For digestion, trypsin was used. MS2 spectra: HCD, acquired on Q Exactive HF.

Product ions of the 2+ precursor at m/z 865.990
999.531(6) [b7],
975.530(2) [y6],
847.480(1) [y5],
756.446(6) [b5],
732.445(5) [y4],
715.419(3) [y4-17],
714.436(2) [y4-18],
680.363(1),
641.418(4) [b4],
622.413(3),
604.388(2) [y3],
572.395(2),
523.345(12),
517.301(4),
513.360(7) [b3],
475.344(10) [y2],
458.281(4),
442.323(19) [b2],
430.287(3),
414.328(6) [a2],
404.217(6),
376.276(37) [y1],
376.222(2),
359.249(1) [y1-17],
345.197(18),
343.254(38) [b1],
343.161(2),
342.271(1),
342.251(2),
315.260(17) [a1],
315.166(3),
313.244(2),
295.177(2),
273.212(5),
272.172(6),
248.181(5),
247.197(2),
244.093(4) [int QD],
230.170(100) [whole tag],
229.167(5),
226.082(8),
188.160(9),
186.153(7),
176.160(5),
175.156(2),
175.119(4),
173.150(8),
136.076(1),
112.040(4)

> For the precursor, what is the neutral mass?
With 1.00728 as the proton mass, (m/z − 1.00728) × 2 = 1729.965 Da.

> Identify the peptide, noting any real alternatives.
[TMT6plex]-LVAQDQDQEVK[TMT6plex] (confidence 0.99)

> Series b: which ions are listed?
b1, b2, b3, b4, b5 and b7.

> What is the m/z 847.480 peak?
The ion y5 accounts for m/z 847.480: the last 5 residues (DQEVK), charge 1+.